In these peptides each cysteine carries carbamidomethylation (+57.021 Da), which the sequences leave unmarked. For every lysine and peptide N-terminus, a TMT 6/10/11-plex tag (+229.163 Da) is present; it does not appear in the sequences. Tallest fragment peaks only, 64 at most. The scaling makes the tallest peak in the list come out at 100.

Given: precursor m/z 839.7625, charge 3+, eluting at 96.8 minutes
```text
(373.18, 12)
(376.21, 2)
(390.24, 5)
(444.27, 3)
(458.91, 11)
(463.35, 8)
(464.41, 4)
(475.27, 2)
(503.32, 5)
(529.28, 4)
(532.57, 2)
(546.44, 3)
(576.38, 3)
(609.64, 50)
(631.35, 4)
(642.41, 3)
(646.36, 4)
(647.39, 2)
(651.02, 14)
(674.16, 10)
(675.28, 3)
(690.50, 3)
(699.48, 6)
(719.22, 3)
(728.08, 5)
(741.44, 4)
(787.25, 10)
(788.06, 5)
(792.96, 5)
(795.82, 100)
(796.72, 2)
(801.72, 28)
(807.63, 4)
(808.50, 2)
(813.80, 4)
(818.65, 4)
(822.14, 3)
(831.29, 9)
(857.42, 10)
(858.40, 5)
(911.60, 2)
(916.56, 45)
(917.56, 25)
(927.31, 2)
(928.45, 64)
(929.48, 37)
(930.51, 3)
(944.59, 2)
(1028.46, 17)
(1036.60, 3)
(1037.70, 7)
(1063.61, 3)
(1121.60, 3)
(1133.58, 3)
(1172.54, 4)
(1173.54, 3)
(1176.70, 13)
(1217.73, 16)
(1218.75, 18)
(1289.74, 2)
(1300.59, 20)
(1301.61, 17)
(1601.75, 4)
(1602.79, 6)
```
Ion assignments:
| m/z | ion |
|---|---|
| 376.21 | y1 +K |
| 463.35 | y2 +S |
| 576.38 | y3 +L |
| 916.56 | y6 +PEN |
| 458.91 | y6 2+ |
| 1063.61 | y7 +F |
| 1217.73 | y9 +PG |
| 609.64 | y9 2+ |
| 795.82 | y12 2+ +PM[Oxidation]Q |
| 831.29 | y13 2+ +A |
| 631.35 | b5 |
| 857.42 | b7 +PE |
| 928.45 | b8 +A |
| 1172.54 | b10 +PM[Oxidation] |
| 1300.59 | b11 +Q |
| 651.02 | b11 2+ |
| 699.48 | b12 2+ +P |
| 728.08 | b13 2+ +G |
| 1601.75 | b14 +F |
| 801.72 | b14 2+ |
| 1028.46 | b18 2+ |
| 858.40 | b7 isotope |
| 917.56 | y6 isotope |
| 929.48 | b8 isotope |
| 1173.54 | b10 isotope |
| 1301.61 | b11 isotope |
Putative peptide: DAASGPEAPM[Oxidation]QPGFPENLSK
Reliability: almost certain, 99%
Chemical formula: C104[13C]8H175N25[15N]2O36S
Theoretical neutral mass: 2516.2623 Da
Mass error: +1.3 ppm
Intensity explained: 74%
Bonds covered: 11 of 19
From protein: 2-aminoethanethiol dioxygenase (ADO, Q96SZ5)
Protein positions: 34-53
Precursor neutral mass: 2516.266 Da

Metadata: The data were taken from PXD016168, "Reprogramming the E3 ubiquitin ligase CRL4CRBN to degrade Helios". Organism of origin: Homo sapiens. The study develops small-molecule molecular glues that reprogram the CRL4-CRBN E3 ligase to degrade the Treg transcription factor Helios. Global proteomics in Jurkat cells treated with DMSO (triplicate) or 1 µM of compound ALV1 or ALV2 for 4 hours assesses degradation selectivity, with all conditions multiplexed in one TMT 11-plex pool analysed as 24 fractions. Sample details: run type: fraction series; strain: Jurkat; material: cells; health: T-cell acute lymphoblastic leukemia cell line; time: 4 hours; tmt channels: vehicle (DMSO) x3, ALV1 1 µM, ALV2 1 µM; fraction: 9. The peptides result from digestion with trypsin. Instrument: Orbitrap Fusion Lumos, CID. Fragment m/z values are accurate only to about 0.5.